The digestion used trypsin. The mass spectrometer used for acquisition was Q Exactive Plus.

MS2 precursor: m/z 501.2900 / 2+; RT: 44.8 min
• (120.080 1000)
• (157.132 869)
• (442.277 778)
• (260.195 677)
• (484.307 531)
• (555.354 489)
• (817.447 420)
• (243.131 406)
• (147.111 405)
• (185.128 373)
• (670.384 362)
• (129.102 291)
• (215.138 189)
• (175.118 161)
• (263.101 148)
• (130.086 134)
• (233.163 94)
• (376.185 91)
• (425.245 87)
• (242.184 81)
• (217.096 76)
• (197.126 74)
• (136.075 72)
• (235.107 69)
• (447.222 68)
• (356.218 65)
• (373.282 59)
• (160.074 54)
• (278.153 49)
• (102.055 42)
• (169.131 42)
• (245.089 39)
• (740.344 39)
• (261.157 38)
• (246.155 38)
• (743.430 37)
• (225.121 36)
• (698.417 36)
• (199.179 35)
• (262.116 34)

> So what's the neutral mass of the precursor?
Neutral mass: 1000.565 Da; formula: (m/z − 1.00728) × 2.

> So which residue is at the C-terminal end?
Arginine, symbol R.

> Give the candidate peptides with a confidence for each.
ALFDIPVAR
Conf.: firm

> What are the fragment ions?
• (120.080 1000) Imm-F
• (157.132 869) a2
• (442.277 778) y4
• (260.195 677) unknown
• (484.307 531) unknown
• (555.354 489) y5
• (817.447 420) y7
• (243.131 406) unknown
• (147.111 405) unknown
• (185.128 373) b2
• (670.384 362) y6
• (129.102 291) unknown
• (215.138 189) unknown
• (175.118 161) y1
• (263.101 148) int FD
• (130.086 134) unknown
• (233.163 94) int LF-CO
• (376.185 91) int LFD
• (425.245 87) y4-NH3
• (242.184 81) unknown
• (217.096 76) unknown
• (197.126 74) int PV
• (136.075 72) unknown
• (235.107 69) int FD-CO
• (447.222 68) b4
• (356.218 65) unknown
• (373.282 59) unknown
• (160.074 54) unknown
• (278.153 49) unknown
• (102.055 42) unknown
• (169.131 42) int PV-CO
• (245.089 39) unknown
• (740.344 39) unknown
• (261.157 38) int LF
• (246.155 38) y2
• (743.430 37) unknown
• (225.121 36) unknown
• (698.417 36) unknown
• (199.179 35) unknown
• (262.116 34) unknown